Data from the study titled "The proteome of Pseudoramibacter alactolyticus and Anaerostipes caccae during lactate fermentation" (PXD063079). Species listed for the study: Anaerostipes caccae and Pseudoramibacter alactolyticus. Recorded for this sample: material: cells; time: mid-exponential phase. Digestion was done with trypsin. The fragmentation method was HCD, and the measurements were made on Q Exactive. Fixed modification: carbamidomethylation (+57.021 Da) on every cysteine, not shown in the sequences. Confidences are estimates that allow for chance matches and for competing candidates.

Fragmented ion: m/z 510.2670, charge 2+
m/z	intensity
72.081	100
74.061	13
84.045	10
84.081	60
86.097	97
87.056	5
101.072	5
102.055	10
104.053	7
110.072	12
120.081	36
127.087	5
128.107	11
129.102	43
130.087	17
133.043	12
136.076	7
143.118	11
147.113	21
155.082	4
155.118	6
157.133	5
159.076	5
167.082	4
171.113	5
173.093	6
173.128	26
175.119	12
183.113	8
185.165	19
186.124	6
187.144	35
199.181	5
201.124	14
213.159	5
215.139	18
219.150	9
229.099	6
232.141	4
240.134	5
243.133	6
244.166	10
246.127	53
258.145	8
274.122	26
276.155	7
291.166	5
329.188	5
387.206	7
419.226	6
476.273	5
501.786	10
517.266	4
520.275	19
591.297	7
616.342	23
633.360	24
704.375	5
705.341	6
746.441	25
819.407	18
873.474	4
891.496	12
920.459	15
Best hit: VTDLDSLEK
Certainty: 99%
Modified residues: none | Calculated monoisotopic mass: 1018.5183 Da | Intensity explained: 48% | Bond coverage: 7 of 8 | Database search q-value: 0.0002 | Protein's organism: Anaerostipes caccae | Residues whose order the peaks leave open: S6-L7
Fragment assignments: 147.113: y1; 276.155: y2; 476.273: y4; 591.297: y5; 704.375: y6; 819.407: y7; 920.459: y8; 201.124: b2; 129.102: y1-H2O; 130.087: y1-NH3; 258.145: y2-H2O; 183.113: b2-H2O; 173.128: a2; 72.081: imm. V; 74.061: imm. T; 84.045: imm. E-H2O; 84.081: imm. K-NH3; 86.097: imm. L/I; 102.055: imm. E
Looks chimeric with: CLIITGAGSK/2 at m/z 510.28, with 274.122: b2; 291.166: y3; 387.206: b3; 419.226: y5; 520.275: y6; 633.360: y7; 746.441: y8